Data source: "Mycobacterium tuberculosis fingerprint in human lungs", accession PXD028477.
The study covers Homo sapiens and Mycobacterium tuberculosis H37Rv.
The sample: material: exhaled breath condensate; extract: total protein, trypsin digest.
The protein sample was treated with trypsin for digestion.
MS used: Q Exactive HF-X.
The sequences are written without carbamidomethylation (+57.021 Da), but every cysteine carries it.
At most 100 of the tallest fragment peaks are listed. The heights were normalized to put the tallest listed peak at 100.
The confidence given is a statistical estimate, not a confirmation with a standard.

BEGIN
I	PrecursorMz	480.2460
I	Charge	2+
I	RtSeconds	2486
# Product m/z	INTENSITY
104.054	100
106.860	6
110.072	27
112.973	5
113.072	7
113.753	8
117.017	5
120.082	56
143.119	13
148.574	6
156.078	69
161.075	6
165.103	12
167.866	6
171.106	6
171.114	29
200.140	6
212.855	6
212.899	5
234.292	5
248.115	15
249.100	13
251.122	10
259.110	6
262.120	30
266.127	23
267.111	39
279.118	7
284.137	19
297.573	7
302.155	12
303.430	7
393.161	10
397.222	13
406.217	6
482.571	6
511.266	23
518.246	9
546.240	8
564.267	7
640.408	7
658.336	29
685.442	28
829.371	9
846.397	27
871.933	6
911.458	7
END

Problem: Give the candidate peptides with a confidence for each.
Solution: LGMFNIQH
Est. probability: 99%
Other candidates: none found

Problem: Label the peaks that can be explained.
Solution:
104.054  imm. M
110.072  imm. H
120.082  imm. F
143.119  a2
156.078  y1
171.114  b2
251.122  internal MF-CO
262.120  internal FN
266.127  y2-H2O
267.111  y2-NH3
279.118  internal MF
284.137  y2
302.155  b3
393.161  internal MFN
397.222  y3
511.266  y4
546.240  b5-NH3
658.336  y5
829.371  y7-NH3
846.397  y7

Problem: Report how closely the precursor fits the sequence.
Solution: Error +8.3 ppm vs. calculated m/z 480.2420.

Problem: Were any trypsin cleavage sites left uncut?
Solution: No, none.

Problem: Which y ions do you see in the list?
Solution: y1, y2, y3, y4, y5 and y7.

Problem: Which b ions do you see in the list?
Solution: b2 and b3.